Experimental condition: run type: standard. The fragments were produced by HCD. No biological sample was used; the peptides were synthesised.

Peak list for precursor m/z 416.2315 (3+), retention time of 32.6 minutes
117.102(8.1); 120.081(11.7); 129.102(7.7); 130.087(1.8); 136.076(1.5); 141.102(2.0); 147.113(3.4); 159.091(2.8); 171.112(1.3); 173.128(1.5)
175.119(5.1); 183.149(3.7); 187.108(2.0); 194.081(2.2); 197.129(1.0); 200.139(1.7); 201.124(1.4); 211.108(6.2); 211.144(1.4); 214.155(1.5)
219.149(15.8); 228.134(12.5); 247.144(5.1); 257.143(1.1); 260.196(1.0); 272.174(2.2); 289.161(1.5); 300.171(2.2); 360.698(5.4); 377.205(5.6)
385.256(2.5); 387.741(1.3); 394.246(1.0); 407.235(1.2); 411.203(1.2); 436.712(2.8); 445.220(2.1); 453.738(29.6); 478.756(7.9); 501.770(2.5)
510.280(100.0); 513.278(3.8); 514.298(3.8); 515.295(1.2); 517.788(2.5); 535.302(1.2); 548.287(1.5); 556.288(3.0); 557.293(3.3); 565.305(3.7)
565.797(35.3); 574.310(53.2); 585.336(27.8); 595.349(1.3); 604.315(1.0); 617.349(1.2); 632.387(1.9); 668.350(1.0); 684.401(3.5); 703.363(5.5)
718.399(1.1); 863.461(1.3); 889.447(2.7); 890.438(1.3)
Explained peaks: 175.119 -> y1 +R, 360.698 -> y5(2+), 453.738 -> y6(2+) +W, 510.280 -> y7(2+) +I, 574.310 -> y8(2+) +Q, 228.134 -> b2 +VQ, 703.363 -> y5-NH3, 889.447 -> y6-NH3, 445.220 -> y6-NH3(2+), 501.770 -> y7-NH3(2+), 565.797 -> y8-NH3(2+), 211.108 -> b2-NH3, 200.139 -> a2, 272.174 -> internal IW-CO, 300.171 -> internal IW, 120.081 -> imm. F, 159.091 -> imm. W
Sequence: VQIWFQNRR
Est. probability: 0.99
PTMs: none | Elemental formula: C57H87N19O13 | Calculated monoisotopic mass: 1245.6731 Da | Precursor error: -0.3 ppm | Bond coverage: 5 of 8 | Order not fixed by the main ion series: F5-R8